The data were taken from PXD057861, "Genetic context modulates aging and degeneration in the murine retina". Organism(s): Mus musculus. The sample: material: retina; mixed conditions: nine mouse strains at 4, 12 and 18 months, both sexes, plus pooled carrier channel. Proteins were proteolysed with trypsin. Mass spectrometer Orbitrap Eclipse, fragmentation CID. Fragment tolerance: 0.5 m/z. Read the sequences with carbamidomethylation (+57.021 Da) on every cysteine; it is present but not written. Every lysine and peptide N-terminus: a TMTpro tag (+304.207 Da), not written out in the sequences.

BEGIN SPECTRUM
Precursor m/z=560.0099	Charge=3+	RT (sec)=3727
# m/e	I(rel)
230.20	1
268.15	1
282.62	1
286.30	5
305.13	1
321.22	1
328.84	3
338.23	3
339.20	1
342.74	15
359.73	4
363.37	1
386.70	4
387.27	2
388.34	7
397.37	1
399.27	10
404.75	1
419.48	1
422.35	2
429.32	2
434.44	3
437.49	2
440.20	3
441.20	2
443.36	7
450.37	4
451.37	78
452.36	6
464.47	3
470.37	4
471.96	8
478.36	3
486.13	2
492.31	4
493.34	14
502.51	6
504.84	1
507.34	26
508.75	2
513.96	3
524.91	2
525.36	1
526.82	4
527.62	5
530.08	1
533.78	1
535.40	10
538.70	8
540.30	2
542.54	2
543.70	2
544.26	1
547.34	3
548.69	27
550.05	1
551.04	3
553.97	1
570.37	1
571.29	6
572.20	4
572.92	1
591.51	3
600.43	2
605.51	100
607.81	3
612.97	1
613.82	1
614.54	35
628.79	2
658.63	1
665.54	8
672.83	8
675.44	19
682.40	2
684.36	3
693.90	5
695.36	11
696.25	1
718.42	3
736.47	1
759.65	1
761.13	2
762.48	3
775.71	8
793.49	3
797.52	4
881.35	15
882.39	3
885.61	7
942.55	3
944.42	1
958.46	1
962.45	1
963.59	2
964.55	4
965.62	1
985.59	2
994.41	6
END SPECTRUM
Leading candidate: NQQPLGATIK - 0.99
Mods: only the fixed ones
Theoretical neutral mass: 1677.0070 Da
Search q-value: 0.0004
Taxon: Mus musculus
Measured neutral mass: 1677.008 Da
What each peak is: [(605.51, "b9-H2O²⁺"), (451.37, "y1"), (614.54, "b9²⁺"), (507.34, "b7²⁺"), (675.44, "b3"), (493.34, "y7-H2O²⁺"), (665.54, "y3"), (885.61, "b5"), (502.51, "y7²⁺"), (452.36, "y1+i"), (547.34, "b2"), (942.55, "b6"), (793.49, "y5")]